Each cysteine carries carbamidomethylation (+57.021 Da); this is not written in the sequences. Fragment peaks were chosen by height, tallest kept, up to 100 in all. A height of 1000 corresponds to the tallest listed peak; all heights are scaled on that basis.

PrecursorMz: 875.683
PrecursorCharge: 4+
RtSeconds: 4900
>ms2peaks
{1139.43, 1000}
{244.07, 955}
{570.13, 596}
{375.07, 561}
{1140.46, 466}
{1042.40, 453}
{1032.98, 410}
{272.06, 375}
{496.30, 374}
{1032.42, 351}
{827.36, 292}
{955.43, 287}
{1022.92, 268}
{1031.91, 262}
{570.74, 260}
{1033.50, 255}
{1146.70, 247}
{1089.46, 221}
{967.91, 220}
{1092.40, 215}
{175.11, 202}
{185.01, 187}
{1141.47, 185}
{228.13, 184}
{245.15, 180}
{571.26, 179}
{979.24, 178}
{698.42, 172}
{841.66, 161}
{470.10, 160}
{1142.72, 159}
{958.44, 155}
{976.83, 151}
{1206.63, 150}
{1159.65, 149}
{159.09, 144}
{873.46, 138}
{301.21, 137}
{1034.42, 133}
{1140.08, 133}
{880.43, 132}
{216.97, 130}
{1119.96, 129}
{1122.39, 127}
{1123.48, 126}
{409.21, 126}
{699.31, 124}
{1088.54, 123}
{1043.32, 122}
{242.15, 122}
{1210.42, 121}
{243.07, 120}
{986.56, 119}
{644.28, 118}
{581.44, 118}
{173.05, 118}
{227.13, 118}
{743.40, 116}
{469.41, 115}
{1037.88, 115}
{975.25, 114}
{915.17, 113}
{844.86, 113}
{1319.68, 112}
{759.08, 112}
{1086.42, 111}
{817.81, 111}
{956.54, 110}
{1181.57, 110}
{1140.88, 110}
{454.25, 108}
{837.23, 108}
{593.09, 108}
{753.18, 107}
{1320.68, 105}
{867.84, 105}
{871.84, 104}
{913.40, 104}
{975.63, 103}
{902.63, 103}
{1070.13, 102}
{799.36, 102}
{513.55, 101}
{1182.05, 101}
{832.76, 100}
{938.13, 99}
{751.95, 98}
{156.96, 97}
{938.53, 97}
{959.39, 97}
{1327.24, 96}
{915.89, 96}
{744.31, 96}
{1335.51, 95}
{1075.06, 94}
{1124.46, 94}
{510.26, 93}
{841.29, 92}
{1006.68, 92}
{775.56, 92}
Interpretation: DQMIKGAIEVLIREYSSELNAPSQESDSHPR
Probability correct: 0.99
Alternative assignments: none
Calculated mass: 3498.7049 Da
Backbone bonds with an ion: 16 of 30
Species: Homo sapiens
Measured neutral mass: 3498.703 Da
Annotation: 175.11 [y1], 244.07 [b2], 272.06 [y2], 375.07 [b3], 409.21 [y3], 496.30 [y4], 570.13 [y10++], 698.42 [y6], 827.36 [y7], 880.43 [b15++], 955.43 [y8], 956.54 [y8 M+1], 986.56 [b9], 1032.42 [b18++], 1042.40 [y9], 1043.32 [y9 M+1], 1088.54 [b19++], 1139.43 [y10], 1181.57 [b11-NH3 or b21++], 1210.42 [y11]

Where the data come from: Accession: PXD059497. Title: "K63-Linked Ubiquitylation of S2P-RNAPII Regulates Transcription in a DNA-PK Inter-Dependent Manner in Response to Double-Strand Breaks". The biological material was derived from Homo sapiens. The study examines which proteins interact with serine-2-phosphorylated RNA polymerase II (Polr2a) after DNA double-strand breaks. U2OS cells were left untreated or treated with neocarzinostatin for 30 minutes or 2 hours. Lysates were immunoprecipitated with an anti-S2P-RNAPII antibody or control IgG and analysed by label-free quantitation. Conditions of this sample: strain: U2OS; material: cell lysate immunoprecipitate; treatment: untreated control; antibody: control IgG; extract: immunoprecipitation, on-bead digestion. Proteolytic enzyme: trypsin. For these measurements the instrument was Orbitrap Fusion Lumos and fragmentation was done by HCD. Fragments were measured at unit resolution, so match them within 0.5 m/z.